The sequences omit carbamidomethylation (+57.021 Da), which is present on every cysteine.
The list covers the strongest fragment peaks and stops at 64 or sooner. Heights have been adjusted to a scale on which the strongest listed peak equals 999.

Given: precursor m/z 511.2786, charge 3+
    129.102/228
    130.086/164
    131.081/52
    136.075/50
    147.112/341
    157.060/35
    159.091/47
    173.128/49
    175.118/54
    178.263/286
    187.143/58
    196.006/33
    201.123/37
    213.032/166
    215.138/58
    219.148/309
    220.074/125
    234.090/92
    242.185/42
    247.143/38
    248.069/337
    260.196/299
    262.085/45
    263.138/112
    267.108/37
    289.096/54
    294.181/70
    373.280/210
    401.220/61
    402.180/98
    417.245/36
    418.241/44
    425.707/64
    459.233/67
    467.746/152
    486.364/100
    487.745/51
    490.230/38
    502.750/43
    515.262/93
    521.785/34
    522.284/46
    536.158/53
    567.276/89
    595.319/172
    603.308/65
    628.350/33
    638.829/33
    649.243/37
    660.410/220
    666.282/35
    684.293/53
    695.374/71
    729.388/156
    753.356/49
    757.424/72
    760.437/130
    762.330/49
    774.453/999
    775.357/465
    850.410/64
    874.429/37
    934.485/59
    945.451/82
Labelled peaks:
ion	m/z
y12++	595.319
y7	729.388
y14++	695.374
y1	175.118
y4	418.241
y11++	521.785
Interpretation: AASIFGGAKPVDTAAR
Probability: 90%
Theoretical neutral mass: 1530.8154 Da; Share of listed intensity explained: 7%; Bonds covered: 6 of 15; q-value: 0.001; Observed mass: 1530.814 Da; Stretches of unproven order: S3-I4, G6-K9, P10-D12, T13-A15

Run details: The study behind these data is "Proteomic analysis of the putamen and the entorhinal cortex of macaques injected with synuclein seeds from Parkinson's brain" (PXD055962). Recorded for this sample: organism: Papio (baboon). Proteins were digested with trypsin. MS instrument: Orbitrap Fusion Lumos | fragmentation: HCD.